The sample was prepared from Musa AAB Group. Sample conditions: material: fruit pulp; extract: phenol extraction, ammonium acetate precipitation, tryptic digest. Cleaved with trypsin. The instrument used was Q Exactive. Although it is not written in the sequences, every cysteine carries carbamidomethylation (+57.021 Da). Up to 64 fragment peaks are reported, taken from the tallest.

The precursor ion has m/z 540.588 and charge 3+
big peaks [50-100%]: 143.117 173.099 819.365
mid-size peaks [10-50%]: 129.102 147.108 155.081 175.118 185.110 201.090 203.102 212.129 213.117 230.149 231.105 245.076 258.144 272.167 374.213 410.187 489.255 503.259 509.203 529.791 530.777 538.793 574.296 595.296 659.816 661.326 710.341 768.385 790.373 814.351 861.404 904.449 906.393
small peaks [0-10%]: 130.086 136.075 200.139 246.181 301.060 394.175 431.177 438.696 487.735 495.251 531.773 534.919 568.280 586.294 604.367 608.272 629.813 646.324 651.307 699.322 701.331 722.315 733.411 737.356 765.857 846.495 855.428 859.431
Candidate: AETEEAKAESAEQAR
Conf.: almost certain, 99%
Lower-ranked matches: none
Formula: C64H106N20O29
Calculated monoisotopic mass: 1618.7435 Da
Intensity explained: 26%
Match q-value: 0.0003
Measured neutral mass: 1618.742 Da
Peak identities:
- 175.118: y(1)
- 201.090: b(2)
- 374.213: y(3)
- 431.177: b(4)
- 495.251: y(9)^2
- 503.259: y(4)
- 530.777: y(10)^2
- 534.919: p-NH3^3
- 574.296: y(5)
- 586.294: y(11)-H2O^2
- 595.296: y(11)^2
- 651.307: y(12)-NH3^2
- 659.816: y(12)^2
- 661.326: y(6)
- 701.331: y(13)-H2O^2
- 710.341: y(13)^2
- 765.857: y(14)-H2O^2
- 790.373: y(7)
- 861.404: y(8)